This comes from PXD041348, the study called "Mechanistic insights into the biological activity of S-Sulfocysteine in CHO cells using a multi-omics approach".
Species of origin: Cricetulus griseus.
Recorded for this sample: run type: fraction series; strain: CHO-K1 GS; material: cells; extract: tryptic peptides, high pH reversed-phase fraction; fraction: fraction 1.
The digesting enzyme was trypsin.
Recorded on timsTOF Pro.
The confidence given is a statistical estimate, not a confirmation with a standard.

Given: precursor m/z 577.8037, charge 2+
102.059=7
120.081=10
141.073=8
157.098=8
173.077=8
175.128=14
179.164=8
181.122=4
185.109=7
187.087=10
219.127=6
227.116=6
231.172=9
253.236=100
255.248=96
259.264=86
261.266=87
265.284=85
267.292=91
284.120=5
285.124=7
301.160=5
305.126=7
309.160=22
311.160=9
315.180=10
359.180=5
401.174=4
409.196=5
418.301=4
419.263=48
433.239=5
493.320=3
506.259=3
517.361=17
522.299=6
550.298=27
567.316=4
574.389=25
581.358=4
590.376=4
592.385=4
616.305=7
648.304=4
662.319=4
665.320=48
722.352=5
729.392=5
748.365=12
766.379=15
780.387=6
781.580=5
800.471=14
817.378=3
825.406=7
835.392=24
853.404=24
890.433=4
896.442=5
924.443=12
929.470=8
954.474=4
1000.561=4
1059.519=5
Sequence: (tmtpro)-NMDTSAVL [0.99]
Mods: a TMTpro tag on the N-terminus
Chemical formula: C42[13C]7H84N10[15N]2O17S
Calculated mass: 1153.5974 Da
Error: -3.9 ppm
Explained intensity: 22%
Bonds covered: 6 of 7
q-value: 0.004
Observed mass: 1153.593 Da
Specificity: one end was not made by the enzyme
Fragment ions:
b3	665.320
b1	419.263
b2	550.298
b5	853.404
b5-H2O	835.392
b4	766.379
b6	924.443
b4-H2O	748.365
y2	231.172
a5	825.406
a2	522.299
a6	896.442
b3-NH3	648.304